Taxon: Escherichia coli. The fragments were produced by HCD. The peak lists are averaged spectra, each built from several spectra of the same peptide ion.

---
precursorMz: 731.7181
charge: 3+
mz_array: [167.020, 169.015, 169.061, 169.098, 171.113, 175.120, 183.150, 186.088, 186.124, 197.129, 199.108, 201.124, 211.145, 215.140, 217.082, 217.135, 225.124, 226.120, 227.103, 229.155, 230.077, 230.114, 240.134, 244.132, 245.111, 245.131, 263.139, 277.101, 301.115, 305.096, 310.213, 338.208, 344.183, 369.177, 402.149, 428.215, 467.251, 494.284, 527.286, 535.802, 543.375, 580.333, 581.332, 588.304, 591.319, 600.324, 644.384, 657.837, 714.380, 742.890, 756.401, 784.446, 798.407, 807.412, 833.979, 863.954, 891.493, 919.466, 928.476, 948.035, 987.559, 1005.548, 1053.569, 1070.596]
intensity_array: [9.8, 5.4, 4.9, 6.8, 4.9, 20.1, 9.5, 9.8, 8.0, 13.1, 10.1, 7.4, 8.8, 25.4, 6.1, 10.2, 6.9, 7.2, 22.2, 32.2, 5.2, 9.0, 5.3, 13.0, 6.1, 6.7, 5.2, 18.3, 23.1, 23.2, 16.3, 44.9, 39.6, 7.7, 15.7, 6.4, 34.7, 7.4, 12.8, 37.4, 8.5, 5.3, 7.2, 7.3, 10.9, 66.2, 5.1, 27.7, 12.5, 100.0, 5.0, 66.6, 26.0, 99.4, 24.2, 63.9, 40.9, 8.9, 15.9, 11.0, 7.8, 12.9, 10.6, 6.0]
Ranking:
  E(pyro)LLEIEGLDEPTVEALRER	99%
Formula: C95H157N25O34; Calculated mass: 2192.1325 Da; Matched intensity: 57%; Stretches of unproven order: E1-L2, P11-E14, A15-E18
Labelled peaks: [(171.113, "GL internal"), (175.120, "y1"), (197.129, "a2"), (199.108, "PT internal"), (201.124, "TV internal"), (225.124, "b2"), (227.103, "EP internal"), (310.213, "a3"), (338.208, "b3"), (467.251, "b4"), (527.286, "y9-NH3 2+"), (535.802, "y9 2+"), (580.333, "b5"), (591.319, "y10-H2O 2+"), (600.324, "y10 2+"), (644.384, "y5"), (657.837, "y11 2+"), (714.380, "y12 2+"), (742.890, "y13 2+"), (756.401, "y6-NH3"), (798.407, "y14-H2O 2+"), (807.412, "y14 2+"), (863.954, "y15 2+"), (919.466, "y16-H2O 2+"), (928.476, "y16 2+"), (1053.569, "y9-NH3"), (1070.596, "y9")]